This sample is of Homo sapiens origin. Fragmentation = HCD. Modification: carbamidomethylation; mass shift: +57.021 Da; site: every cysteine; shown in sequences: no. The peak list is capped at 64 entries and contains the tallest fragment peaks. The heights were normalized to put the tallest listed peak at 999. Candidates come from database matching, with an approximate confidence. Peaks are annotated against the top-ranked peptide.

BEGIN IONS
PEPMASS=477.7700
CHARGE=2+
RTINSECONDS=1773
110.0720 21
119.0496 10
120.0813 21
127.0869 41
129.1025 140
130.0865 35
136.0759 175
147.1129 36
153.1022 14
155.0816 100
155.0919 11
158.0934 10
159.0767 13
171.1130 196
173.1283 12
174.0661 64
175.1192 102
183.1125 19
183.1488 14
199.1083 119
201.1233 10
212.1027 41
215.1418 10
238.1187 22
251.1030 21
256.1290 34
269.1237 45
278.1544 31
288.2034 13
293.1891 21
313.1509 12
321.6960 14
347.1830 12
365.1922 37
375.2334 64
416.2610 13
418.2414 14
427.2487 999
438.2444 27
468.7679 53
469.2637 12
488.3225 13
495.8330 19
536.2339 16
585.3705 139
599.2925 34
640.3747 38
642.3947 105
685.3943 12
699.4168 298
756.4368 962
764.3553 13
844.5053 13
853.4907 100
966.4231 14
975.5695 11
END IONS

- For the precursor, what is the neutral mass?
  By the relation M = (m/z − 1.00728) × 2, M is 953.525 Da.

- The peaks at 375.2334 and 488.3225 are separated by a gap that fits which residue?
  Gap 113.0891: leucine or isoleucine (L/I), residue mass 113.0841.

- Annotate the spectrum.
  127.0869 int(PG-28), 155.0816 int(PG), 158.0934 y1-17, 171.1130 a2, 173.1283 int(LS-28), 175.1192 y1, 183.1125 int(LS-18), 199.1083 b2, 201.1233 int(LS), 212.1027 int(PGG), 238.1187 b3-18, 256.1290 b3, 269.1237 int(PGGG), 288.2034 y2, 293.1891 y5^2+, 313.1509 b4, 375.2334 y3, 418.2414 y9-18^2+, 427.2487 y9^2+, 468.7679 precursor-18^2+, 469.2637 precursor-17^2+, 488.3225 y4, 585.3705 y5, 642.3947 y6, 699.4168 y7, 756.4368 y8, 853.4907 y9

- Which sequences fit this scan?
  1. TPGGGPLSLR | near certain, 99%